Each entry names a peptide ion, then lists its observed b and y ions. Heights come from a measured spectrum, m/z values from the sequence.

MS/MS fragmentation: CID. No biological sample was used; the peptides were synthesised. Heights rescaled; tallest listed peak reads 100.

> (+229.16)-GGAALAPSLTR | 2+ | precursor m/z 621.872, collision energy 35
276.167 2 y2
287.192 4 b1
344.213 7 b2
389.251 2 y3
415.250 16 b3
476.283 1 y4
486.287 33 b4
573.336 22 y5
599.371 68 b5
644.373 19 y6
670.409 100 b6
757.457 16 y7
828.494 18 y8
854.493 14 b8
899.531 6 y9
956.552 10 y10
967.577 9 b9
1068.625 13 b10

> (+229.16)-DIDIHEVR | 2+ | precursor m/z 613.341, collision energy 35
175.119 3 y1
274.187 38 y2
345.197 11 b1
403.230 3 y3
412.229 7 b5^2
458.281 5 b2
476.750 28 b6^2
526.285 9 b7^2
540.289 5 y4
573.308 100 b3
653.373 77 y5
686.392 12 b4
768.400 5 y6
823.451 9 b5
881.484 10 y7
952.494 49 b6
1051.562 14 b7

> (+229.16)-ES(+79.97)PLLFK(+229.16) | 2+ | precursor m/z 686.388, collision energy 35
359.213 8 b1
375.260 1 y4^2
376.276 17 y1
523.344 17 y2
526.211 20 b2
623.264 8 b3
736.348 5 b4
749.512 3 y4
846.565 100 y5
849.432 11 b5
996.500 7 b6
1013.563 2 y6

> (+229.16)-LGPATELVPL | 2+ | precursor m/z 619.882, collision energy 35
229.155 46 y2
798.456 1 b6
911.540 4 b7
1010.608 100 b8

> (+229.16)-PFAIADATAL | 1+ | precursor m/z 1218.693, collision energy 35
474.291 12 b2
545.328 26 b3
658.413 32 b4
729.450 22 b5
844.477 100 b6
915.514 48 b7
1016.561 54 b8
1087.599 30 b9

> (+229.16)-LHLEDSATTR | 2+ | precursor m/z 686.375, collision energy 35
276.167 1 y2
343.254 20 b1
377.214 2 y3
419.237 4 b5^2
448.251 3 y4
462.753 2 b6^2
480.313 19 b2
498.272 3 b7^2
515.252 6 y9^2
535.283 100 y5
548.795 3 b8^2
593.397 13 b3
599.319 2 b9^2
650.310 19 y6
722.440 14 b4
779.353 15 y7
837.467 89 b5
892.437 21 y8
924.499 3 b6
995.536 7 b7
1029.496 42 y9
1096.584 2 b8
1197.631 4 b9

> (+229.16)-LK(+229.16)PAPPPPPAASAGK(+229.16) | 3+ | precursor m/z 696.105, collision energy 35
343.254 2 b1
350.760 6 b2^2
376.276 2 y1
399.286 1 b3^2
415.750 3 y7^2
433.297 12 y2
434.805 37 b4^2
464.277 20 y8^2
483.331 61 b5^2
504.334 8 y3
512.803 78 y9^2
531.857 15 b6^2
561.329 37 y10^2
580.384 8 b7^2
591.366 13 y4
609.856 100 y11^2
628.910 4 b8^2
645.374 2 y12^2
662.403 7 y5
700.512 3 b2
712.955 7 b10^2
733.441 4 y6
748.474 19 b11^2
791.990 8 b12^2
797.565 2 b3
827.508 5 b13^2
830.493 27 y7
856.019 4 b14^2
868.602 85 b4
872.530 2 y14^2
927.546 37 y8
965.655 18 b5
1024.599 25 y9
1062.708 2 b6
1121.652 9 y10
1218.704 6 y11

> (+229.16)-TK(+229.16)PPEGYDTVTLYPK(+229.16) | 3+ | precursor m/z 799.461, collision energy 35
331.218 2 b1
344.742 4 b2^2
375.242 3 y4^2
376.276 35 y1
441.794 2 b4^2
473.328 100 y2
475.300 3 y6^2
506.316 20 b5^2
525.823 3 y7^2
534.826 4 b6^2
583.337 3 y8^2
616.358 9 b7^2
636.392 57 y3
664.869 7 y9^2
673.871 90 b8^2
688.476 13 b2
693.379 3 y10^2
724.395 41 b9^2
749.476 82 y4
757.901 5 y11^2
773.930 55 b10^2
785.529 10 b3
806.427 6 y12^2
824.453 63 b11^2
850.524 47 y5
854.953 14 y13^2
880.995 69 b12^2
882.581 11 b4
949.592 12 y6
962.527 76 b13^2
1011.053 8 b14^2
1011.624 6 b5
1033.582 14 y14^2
1050.640 22 y7
1068.645 2 b6
1165.667 2 y8
1231.709 2 b7
1328.730 1 y9
1346.736 2 b8
1385.751 3 y10
1546.852 2 b10
1708.900 1 y13

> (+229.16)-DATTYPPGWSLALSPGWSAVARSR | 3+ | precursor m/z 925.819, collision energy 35
330.201 4 y6^2
345.197 17 b1
416.234 8 b2
466.757 4 y8^2
489.289 6 y4
517.282 10 b3
543.794 19 y10^2
587.310 8 y11^2
588.358 6 y5
618.330 27 b4
643.852 12 y12^2
659.395 4 y6
679.370 10 y13^2
735.912 6 y14^2
746.427 12 y7
779.428 12 y15^2
781.393 100 b5
872.468 50 y16^2
878.446 21 b6
900.979 21 y17^2
949.505 10 y18^2
975.498 4 b7
989.528 23 y9
998.032 48 y19^2
1032.520 15 b8
1079.563 29 y20^2
1086.580 19 y10
1130.087 29 y21^2
1173.612 19 y11
1180.611 44 y22^2
1216.130 77 y23^2
1218.599 8 b9
1257.653 6 b22^2
1286.696 8 y12
1301.169 19 b23^2
1305.631 6 b10
1357.734 4 y13
1418.715 2 b11
1489.752 4 b12
1557.850 2 y15
1602.837 4 b13
1689.869 4 b14

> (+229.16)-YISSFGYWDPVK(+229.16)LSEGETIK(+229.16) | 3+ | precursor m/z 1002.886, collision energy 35
376.276 4 y1
393.234 3 b1
489.360 1 y2
506.318 3 b2
590.407 3 y3
593.350 2 b3
680.382 2 b4
731.948 3 y9^2
776.472 7 y5
781.482 1 y10^2
827.450 3 b5
830.008 100 y11^2
884.472 4 b6
887.522 4 y12^2
905.514 2 y6
951.514 8 b12^2
980.561 8 y13^2
992.546 3 y7
1008.056 1 b13^2
1047.535 5 b7
1051.572 2 b14^2
1090.604 4 y15^2
1105.630 4 y8
1116.093 5 b15^2
1144.604 1 b16^2
1164.138 2 y16^2
1207.654 2 y17^2
1209.125 2 b17^2
1233.614 2 b8
1251.170 3 y18^2
1259.649 2 b18^2
1307.712 5 y19^2
1316.191 1 b19^2
1348.641 32 b9
1462.888 1 y9
1659.009 1 y11

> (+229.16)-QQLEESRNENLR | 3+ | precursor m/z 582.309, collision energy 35
175.119 3 y1
288.203 1 y2
358.229 6 b1
401.220 1 y6^2
402.246 10 y3
444.736 100 y7^2
486.287 14 b2
509.257 30 y8^2
531.289 4 y4
550.799 7 b7^2
573.779 3 y9^2
599.371 9 b3
607.820 3 b8^2
630.321 2 y10^2
645.331 12 y5
672.341 19 b9^2
694.350 6 y11^2
728.414 25 b4
729.363 30 b10^2
785.905 23 b11^2
857.457 38 b5
944.489 2 b6

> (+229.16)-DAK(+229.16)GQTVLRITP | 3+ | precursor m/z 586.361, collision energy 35
345.197 25 b1
387.250 15 b3^2
415.760 5 b4^2
416.234 10 b2
479.790 30 b5^2
530.314 35 b6^2
579.848 55 b7^2
599.388 10 y5
636.390 25 b8^2
671.424 10 y10^2
698.456 15 y6
706.943 100 y11^2
714.440 10 b9^2
770.982 5 b10^2
799.504 45 y7
821.506 25 b11^2
984.584 10 y9